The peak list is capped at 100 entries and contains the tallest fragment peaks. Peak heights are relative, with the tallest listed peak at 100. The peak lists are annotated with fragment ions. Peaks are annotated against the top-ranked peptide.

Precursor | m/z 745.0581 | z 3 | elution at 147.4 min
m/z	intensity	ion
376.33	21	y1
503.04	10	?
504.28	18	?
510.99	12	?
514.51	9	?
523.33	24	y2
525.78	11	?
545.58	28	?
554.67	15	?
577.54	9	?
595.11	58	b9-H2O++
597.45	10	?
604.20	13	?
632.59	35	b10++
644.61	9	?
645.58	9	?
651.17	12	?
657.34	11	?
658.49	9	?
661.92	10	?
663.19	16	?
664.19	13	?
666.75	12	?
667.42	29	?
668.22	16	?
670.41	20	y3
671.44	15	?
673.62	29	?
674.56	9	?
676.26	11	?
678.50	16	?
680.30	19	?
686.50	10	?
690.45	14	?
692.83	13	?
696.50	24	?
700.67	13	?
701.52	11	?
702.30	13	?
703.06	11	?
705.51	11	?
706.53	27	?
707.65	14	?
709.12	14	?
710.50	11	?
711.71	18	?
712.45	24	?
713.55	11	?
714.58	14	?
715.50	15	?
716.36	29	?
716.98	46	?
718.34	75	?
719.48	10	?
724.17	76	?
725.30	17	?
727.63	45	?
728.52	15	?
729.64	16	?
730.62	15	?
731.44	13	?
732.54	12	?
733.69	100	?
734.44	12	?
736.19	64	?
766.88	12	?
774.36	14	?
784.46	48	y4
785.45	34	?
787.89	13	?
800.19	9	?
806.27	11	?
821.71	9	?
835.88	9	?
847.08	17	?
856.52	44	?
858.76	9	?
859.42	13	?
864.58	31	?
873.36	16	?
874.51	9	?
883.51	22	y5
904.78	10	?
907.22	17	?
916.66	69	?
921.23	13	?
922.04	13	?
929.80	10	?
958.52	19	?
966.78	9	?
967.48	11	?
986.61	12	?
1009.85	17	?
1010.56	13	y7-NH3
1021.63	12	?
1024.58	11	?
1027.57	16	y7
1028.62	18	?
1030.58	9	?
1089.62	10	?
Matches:
#1 [+229.1629]-SLGEEQFSVGSVNFM[+15.9949]K[+229.1629]	very strong
Modified residues: a TMT 6/10/11-plex tag on the N-terminus, oxidation on M15 and a TMT 6/10/11-plex tag on K16; Elemental formula: C93[13C]8H159N21[15N]2O31S; Monoisotopic mass: 2232.1502 Da; Bonds covered: 7 of 15; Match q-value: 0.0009; Protein: N-acetyltransferase ESCO2 (ESCO2, Q56NI9); Position in protein: 339-354; Precursor neutral mass: 2232.152 Da; Residues the ladder does not order: S1-V9

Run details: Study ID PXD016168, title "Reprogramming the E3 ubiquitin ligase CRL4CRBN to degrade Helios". The origin of the sample is Homo sapiens. Sample conditions: run type: fraction series; strain: Jurkat; material: cells; health: T-cell acute lymphoblastic leukemia cell line; time: 4 hours; tmt channels: vehicle (DMSO) x3, ALV1 1 µM, ALV2 1 µM; fraction: 7. The enzyme used for digestion was trypsin. These are CID spectra acquired on Orbitrap Fusion Lumos. MS2 resolution: low (0.5 m/z tolerance).